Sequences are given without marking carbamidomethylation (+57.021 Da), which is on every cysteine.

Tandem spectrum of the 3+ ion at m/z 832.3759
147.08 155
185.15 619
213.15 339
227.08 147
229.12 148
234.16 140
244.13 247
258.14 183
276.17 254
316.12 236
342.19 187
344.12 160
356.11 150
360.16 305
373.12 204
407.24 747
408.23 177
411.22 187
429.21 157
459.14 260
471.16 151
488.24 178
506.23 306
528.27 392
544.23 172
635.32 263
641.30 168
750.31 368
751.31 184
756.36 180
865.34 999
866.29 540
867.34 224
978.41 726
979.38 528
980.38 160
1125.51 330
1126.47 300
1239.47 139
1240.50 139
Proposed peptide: LVEGEIDQEDQNFLDDEVMEK
Match confidence: 0.99
Competing matches: n/a
Mods: none
Elemental formula: C105H163N25O43S
Precursor error: +0.1 ppm
Intensity explained: 70%
Backbone bonds with an ion: 15 of 20
Protein match: FdxH (fdxH, Q9KJL1)
Protein positions: 58-78
Protein's organism: Trichodesmium erythraeum
Residues the ladder does not order: L1-V2, G4-E5, Q8-Q11
Fragment annotation: y1 (147.08) | a2 (185.15) | b2 (213.15) | y2-H2O (258.14) | y2 (276.17) | b3 (342.19) | y3 (407.24) | y3 13C (408.23) | y4-H2O (488.24) | y4 (506.23) | b5 (528.27) | y5 (635.32) | b6 (641.30) | y6 (750.31) | y6 13C (751.31) | b7 (756.36) | y7 (865.34) | y7 13C (866.29) | y8 (978.41) | y8 13C (979.38) | y9 (1125.51) | y10 (1239.47)

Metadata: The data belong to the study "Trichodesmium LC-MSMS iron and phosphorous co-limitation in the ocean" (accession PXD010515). The sample was prepared from Trichodesmium erythraeum IMS101. Recorded for this sample: strain: IMS101. Protease: trypsin. Which instrument? Orbitrap Fusion. Expect fragment mass errors of up to 0.5 m/z.